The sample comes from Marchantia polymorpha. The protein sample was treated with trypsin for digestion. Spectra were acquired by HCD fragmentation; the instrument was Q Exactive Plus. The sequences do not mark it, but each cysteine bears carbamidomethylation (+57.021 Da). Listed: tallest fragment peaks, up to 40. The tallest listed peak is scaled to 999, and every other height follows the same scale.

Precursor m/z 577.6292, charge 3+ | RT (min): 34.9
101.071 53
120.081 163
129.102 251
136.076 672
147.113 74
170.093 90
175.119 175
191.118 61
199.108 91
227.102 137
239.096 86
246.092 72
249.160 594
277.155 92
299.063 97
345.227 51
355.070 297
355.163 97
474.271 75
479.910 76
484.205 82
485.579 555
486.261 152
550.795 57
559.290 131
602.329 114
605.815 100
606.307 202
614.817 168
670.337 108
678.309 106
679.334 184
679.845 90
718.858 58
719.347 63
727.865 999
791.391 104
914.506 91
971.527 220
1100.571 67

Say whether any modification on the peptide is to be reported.
Nope.

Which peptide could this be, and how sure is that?
LYPEQEGPSKQEAVR, 99%

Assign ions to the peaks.
175.12	y1 +R
345.23	y3 +AV
474.27	y4 +E
602.33	y5 +Q
914.51	y8 +PSK
971.53	y9 +G
486.26	y9^2
1100.57	y10 +E
550.80	y10^2
614.82	y11^2 +Q
679.33	y12^2 +E
727.87	y13^2 +P
485.58	y13^3
277.16	b2 +LY
605.82	y11-H2O^2
606.31	y11-NH3^2
670.34	y12-H2O^2
718.86	y13-H2O^2
719.35	y13-NH3^2
249.16	a2
199.11	int. PE-CO
227.10	int. PE
355.16	int. PEQ
484.21	int. PEQE
101.07	imm(Q)
136.08	imm(Y)